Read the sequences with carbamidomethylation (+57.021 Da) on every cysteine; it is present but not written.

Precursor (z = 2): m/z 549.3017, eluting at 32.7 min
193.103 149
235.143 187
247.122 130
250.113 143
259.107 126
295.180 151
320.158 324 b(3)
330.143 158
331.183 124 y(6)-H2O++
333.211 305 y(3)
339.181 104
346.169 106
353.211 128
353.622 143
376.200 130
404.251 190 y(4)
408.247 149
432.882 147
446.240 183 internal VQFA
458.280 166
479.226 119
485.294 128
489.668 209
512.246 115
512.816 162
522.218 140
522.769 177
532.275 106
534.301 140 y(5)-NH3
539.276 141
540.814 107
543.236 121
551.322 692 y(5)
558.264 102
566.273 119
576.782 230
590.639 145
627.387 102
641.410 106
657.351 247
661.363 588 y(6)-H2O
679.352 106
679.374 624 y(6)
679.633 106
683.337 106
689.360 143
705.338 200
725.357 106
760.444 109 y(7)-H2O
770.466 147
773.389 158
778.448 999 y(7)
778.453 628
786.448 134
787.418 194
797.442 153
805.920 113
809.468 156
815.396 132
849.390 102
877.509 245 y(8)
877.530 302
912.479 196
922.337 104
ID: GYVVQFAVSK
Probability: 99%
Error: -2.6 ppm | Intensity explained: 36% | Backbone bonds with an ion: 6 of 9 | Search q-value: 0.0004 | Protein match: ADP-ribosylglycohydrolase (CCNA_01939, A0A0H3C947) | Residues: 62-71 | Stretches of unproven order: G1-Y2, V8-K10

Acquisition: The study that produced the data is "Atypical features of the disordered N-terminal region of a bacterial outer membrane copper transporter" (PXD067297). The sample analysed here came from Caulobacter vibrioides NA1000. Sample conditions: strain: NA1000; medium: PYE. Protease used: trypsin. The instrument in this experiment was timsTOF Pro.